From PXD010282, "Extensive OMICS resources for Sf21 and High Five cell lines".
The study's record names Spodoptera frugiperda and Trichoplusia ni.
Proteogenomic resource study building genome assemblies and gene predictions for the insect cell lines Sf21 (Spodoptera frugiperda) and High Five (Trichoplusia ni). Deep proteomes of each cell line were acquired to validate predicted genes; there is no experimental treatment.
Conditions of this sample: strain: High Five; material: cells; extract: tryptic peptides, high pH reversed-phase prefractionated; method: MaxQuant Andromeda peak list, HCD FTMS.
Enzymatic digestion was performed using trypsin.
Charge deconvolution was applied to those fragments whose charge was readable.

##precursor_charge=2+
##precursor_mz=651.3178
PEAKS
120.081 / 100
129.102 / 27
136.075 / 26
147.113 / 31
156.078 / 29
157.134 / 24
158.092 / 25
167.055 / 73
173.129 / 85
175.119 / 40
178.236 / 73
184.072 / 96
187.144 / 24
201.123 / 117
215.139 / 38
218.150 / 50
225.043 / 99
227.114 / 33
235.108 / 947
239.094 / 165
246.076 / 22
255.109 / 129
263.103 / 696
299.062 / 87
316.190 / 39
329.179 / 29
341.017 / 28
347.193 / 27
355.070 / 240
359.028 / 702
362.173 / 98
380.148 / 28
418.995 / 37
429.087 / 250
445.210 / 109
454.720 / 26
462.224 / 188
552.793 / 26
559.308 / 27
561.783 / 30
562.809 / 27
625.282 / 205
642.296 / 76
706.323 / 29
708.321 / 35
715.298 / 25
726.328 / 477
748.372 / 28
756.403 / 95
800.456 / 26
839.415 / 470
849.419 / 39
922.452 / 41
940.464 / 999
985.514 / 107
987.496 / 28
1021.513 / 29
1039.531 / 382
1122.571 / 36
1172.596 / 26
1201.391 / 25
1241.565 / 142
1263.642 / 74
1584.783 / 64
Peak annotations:
ion	m/z
Imm-F	120.081
y1-H2O	129.102
Imm-Y	136.075
y1	147.113
internal TL-CO	187.144
y2-NH3	201.123
internal TL	215.139
y2	218.150
a2	235.108
b2	263.103
internal TLT	316.190
y3-H2O	329.179
y3	347.193
b3	362.173
internal TYD	380.148
b4-H2O	445.210
y4	462.224
y5	625.282
y6-H2O	708.321
y6	726.328
y7	839.415
y8-H2O	922.452
y8	940.464
y9-H2O	1021.513
y9	1039.531
Sequences that fit:
1. DFVTLTYDEAK - 99%
Formula: C59H88N12O21
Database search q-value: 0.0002
From protein: asparagine--tRNA ligase (LOC113502976, A0A7E5WIF4)
Protein positions: 317-327
Species: Trichoplusia ni